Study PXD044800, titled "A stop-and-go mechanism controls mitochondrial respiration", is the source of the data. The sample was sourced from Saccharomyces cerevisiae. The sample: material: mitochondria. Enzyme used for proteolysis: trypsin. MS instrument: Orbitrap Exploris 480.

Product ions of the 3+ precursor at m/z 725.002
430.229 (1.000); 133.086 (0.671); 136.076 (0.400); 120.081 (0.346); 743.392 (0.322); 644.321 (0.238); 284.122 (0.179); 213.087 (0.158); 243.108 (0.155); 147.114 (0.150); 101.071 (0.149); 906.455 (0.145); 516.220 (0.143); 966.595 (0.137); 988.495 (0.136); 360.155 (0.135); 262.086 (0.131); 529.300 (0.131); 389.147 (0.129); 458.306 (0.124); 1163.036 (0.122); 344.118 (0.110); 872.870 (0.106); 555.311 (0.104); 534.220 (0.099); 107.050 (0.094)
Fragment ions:
147.114,y(1)+
430.229,y(4)+
529.300,y(5)+
644.321,y(6)+
743.392,y(7)+
906.455,y(8)+
243.108,b(2)+
389.147,b(3)-NH3+
516.220,b(4)-H2O+
101.071,a(1)+
213.087,int. PD
262.086,int. NM[Oxidation]
284.122,int. PGE
360.155,int. PDF
120.081,imm F
136.076,imm Y
Sequence: QNYQPDFINM[Oxidation]YVDVPGEK (0.90)
Molecular formula: C97H141N23O32S | Calculated mass: 2171.9834 Da | Explained intensity: 70% | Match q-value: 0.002 | Organism: Saccharomyces cerevisiae | Residues whose order the peaks leave open: Q1-N2, Y3-M10, P15-E17